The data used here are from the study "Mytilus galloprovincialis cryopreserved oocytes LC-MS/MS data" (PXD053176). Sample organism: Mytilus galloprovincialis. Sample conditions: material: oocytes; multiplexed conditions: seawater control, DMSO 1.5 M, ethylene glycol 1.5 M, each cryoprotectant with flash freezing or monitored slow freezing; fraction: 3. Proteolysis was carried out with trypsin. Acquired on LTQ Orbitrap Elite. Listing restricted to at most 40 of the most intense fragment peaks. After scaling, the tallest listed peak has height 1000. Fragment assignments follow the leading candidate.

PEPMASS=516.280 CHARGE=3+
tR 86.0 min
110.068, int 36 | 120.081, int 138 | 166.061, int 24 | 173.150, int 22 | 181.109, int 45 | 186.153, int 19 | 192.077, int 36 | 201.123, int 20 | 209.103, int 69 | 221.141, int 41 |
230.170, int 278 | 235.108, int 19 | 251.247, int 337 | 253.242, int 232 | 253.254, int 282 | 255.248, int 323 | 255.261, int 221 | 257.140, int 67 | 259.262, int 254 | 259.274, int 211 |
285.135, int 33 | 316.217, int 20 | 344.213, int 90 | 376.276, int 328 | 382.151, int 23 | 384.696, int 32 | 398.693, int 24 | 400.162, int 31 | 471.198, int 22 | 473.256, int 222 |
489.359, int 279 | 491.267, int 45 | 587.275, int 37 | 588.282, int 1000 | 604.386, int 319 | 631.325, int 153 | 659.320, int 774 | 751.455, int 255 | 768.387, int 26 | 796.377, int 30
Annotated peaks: 376.276 y1 +K(tmt), 489.359 y2 +I, 604.386 y3 +D, 751.455 y4 +F, 344.213 b1 +(tmt)-N, 473.256 b2 +E, 588.282 b3 +N(deam), 659.320 b4 +A, 796.377 b5 +H, 398.693 b5^2+, 316.217 a1, 631.325 a4, 768.387 a5, 181.109 int. AH-CO, 209.103 int. AH, 257.140 int. HF-CO, 285.135 int. HF, 400.162 int. HFD, 471.198 int. N(deam)AHF, 120.081 Imm-F, 230.170 whole tag
Candidate sequences: {"(tmt)-NEN(deam)AHFDIK(tmt)": "99%"}
Modified residues: a TMT 6/10/11-plex tag on the N-terminus, deamidation on N3 and a TMT 6/10/11-plex tag on K9
Formula: C63[13C]8H109N15[15N]2O21
Intensity explained: 65%
Cleavages seen: 8 of 8
Residues whose order the peaks leave open: none